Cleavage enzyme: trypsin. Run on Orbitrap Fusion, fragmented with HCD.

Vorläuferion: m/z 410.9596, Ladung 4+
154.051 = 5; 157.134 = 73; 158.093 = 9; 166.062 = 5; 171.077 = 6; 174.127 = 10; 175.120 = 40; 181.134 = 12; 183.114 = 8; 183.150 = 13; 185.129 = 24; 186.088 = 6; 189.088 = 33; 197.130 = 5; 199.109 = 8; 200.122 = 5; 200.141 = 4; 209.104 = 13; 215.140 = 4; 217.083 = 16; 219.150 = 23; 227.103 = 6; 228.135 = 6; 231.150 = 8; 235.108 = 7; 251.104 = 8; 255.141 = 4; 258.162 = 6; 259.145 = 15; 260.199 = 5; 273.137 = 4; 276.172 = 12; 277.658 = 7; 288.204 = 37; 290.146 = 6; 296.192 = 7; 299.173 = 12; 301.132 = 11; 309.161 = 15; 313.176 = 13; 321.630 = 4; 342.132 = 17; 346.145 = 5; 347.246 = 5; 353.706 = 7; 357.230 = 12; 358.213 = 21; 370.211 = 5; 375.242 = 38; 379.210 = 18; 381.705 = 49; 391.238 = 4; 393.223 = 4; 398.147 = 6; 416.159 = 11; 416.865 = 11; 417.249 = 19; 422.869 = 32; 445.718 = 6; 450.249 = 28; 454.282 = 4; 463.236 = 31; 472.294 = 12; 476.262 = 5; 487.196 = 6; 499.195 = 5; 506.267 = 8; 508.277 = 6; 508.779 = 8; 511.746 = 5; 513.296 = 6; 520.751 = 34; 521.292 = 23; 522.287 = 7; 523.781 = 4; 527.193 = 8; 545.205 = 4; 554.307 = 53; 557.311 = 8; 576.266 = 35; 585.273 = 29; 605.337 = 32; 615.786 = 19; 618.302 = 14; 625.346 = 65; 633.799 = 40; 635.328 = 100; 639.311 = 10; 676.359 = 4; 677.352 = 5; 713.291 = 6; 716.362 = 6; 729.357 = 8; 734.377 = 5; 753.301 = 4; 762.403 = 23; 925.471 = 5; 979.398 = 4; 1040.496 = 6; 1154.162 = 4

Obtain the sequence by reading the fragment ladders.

Neutral precursor mass: 1639.809 Da, from m/z 410.9596 at charge 4+.

In the y series, reading runs from the C-terminus and begins at water plus a proton (19.018):
y1 175.120: +156.102 = R
y2 288.204: +113.084 = L/I
y3 417.249: +129.045 = E
y4 554.307: +137.058 = H
y5 625.346: +71.039 = A
y6 762.403: +137.057 = H
y7 925.471: +163.068 = Y
y8 1040.496: +115.025 = D
End of the y ladder to MH+: 600.32 = an unresolved gap

b series, reading in from the N-terminus, initial value a proton (1.007):
b2 276.172: +275.165 = a mass that would fit F + K
b3 375.242: +99.070 = V
b4 472.294: +97.052 = P
b6 716.362: +244.068 = a mass that would fit D + E

Joining the ladders at b 472.294 and y 1040.496: 129.03 = E

Result: [gap 275.165]VPEDYHAHELR, incomplete where a mass is shown. Any L could be I.

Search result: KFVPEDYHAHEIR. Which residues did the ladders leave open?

- KF: calculated 275.163, observed 275.165
Total: 1639.811 Da calculated, 1639.809 Da from the precursor.

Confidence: 0.99
Fragment annotation:
175.120: y1
288.204: y2
417.249: y3
554.307: y4
277.658: y4(2+)
625.346: y5
313.176: y5(2+)
762.403: y6
381.705: y6(2+)
925.471: y7
463.236: y7(2+)
309.161: y7(3+)
1040.496: y8
520.751: y8(2+)
585.273: y9(2+)
633.799: y10(2+)
422.869: y10(3+)
276.172: b2
375.242: b3
472.294: b4
716.362: b6
158.093: y1-NH3
200.122: y3-H2O(2+)
511.746: y8-H2O(2+)
576.266: y9-H2O(2+)
258.162: b2-H2O
259.145: b2-NH3
357.230: b3-H2O
358.213: b3-NH3
454.282: b4-H2O
228.135: b4-NH3(2+)
347.246: a3
197.130: internal-VP
199.109: internal-PE-CO
209.104: internal-HA
227.103: internal-PE
273.137: internal-YH-CO
301.132: internal-YH
342.132: internal-PED
416.159: internal-DYH
487.196: internal-DYHA
545.205: internal-EDYH
713.291: internal-PEDYHA